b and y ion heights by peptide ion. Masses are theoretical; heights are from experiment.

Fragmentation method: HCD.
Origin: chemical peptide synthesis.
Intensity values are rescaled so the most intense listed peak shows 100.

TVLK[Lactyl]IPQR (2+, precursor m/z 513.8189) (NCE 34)
- [175.119,26] <y1>
- [201.123,35] <b2>
- [303.178,2] <y2>
- [314.207,33] <b3>
- [357.219,1] <y5^2>
- [400.230,57] <y3>
- [413.761,6] <y6^2>
- [513.314,43] <y4>
- [514.324,11] <b4>
- [713.430,50] <y5>
- [826.515,100] <y6>
- [925.583,2] <y7>

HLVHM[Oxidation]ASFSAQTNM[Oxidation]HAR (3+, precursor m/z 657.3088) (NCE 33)
- [175.119,22] <y1>
- [246.156,23] <y2>
- [251.150,100] <b2>
- [317.660,74] <b5^2>
- [350.219,28] <b3>
- [353.179,59] <b6^2>
- [373.174,16] <y6^2>
- [396.695,95] <b7^2>
- [470.229,35] <b8^2>
- [487.278,33] <b4>
- [513.745,18] <b9^2>
- [530.250,23] <y4>
- [634.313,21] <b5>
- [644.293,22] <y5>
- [745.341,77] <y6>
- [792.382,42] <b7>
- [873.400,65] <y7>
- [944.437,28] <y8>
- [1031.469,53] <y9>

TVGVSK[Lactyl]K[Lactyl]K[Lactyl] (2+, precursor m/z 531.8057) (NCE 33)
- [201.123,42] <b2>
- [219.134,46] <y1>
- [258.145,34] <b3>
- [353.703,2] <y4^2>
- [357.213,11] <b4>
- [419.250,100] <y2>
- [444.245,9] <b5>
- [619.366,15] <y3>
- [644.361,15] <b6>
- [706.398,13] <y4>
- [844.477,6] <b7>
- [862.488,7] <y6>